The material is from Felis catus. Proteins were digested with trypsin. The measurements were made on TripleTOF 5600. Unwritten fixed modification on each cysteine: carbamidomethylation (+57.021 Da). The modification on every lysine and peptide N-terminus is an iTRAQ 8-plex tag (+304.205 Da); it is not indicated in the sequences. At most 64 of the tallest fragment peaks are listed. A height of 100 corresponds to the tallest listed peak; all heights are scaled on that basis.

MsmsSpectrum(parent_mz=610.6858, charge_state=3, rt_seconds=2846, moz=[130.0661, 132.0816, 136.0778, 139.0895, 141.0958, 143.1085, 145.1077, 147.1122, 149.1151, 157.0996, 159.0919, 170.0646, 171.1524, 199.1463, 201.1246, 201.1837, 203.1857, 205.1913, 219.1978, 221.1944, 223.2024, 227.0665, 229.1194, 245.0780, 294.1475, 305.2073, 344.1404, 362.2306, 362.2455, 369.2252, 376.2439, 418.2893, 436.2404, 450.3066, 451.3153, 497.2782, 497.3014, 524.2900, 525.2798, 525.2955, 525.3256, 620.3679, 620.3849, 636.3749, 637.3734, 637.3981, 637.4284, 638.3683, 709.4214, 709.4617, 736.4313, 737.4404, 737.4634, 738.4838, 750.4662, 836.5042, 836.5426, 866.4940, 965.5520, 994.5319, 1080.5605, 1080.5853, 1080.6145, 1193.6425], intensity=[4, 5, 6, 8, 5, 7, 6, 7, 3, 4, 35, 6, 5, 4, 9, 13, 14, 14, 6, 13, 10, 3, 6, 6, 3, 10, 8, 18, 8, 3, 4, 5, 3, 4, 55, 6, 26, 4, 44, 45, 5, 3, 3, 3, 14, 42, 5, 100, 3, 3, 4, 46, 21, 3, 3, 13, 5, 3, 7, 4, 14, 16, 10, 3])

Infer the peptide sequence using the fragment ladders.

Precursor m/z 610.6858, charge 3+, neutral mass 1829.036 Da.

The y series goes from the C-terminus, and its starting value is water plus a proton (19.018):
y1 451.3153: +432.2975 = K(+304.21)
y2 637.3981: +186.0828 = W
y3 750.4662: +113.0681 = L/I
y5 994.5319: +244.0657 = possibly D + E
From the final y ion to the full peptide (MH+): 835.51 = a gap that this step does not resolve

With a proton (1.007) as the starting point, the b ladder from the N-terminus reads:
b1 362.2306: +361.2233 = G with the terminal +304.21
b2 525.2955: +163.0649 = Y
b3 638.3683: +113.0728 = L/I
b4 737.4404: +99.0721 = V
b5 836.5042: +99.0638 = V
b6 965.5520: +129.0478 = E
b7 1080.5853: +115.0333 = D
Step from the last b ion to MH+ less water: 731.45 = a gap that this step does not resolve

The matched peptide reads GYIVVEDLWK and has a calculated mass of 1829.055 Da. The steps do not tell L from I, so the letters chosen there are not shown by the ladders.

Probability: 99%
Interpreted peaks: {"136.0778": "imm(Y)", "159.0919": "imm(W)", "305.2073": "tag ion", "344.1404": "int VED", "362.2306": "b1", "451.3153": "y1", "497.3014": "a2", "525.2955": "b2", "620.3679": "b3-18", "637.3981": "y2", "638.3683": "b3", "737.4404": "b4", "750.4662": "y3", "836.5042": "b5", "965.5520": "b6", "994.5319": "y5", "1080.5853": "b7", "1193.6425": "b8"}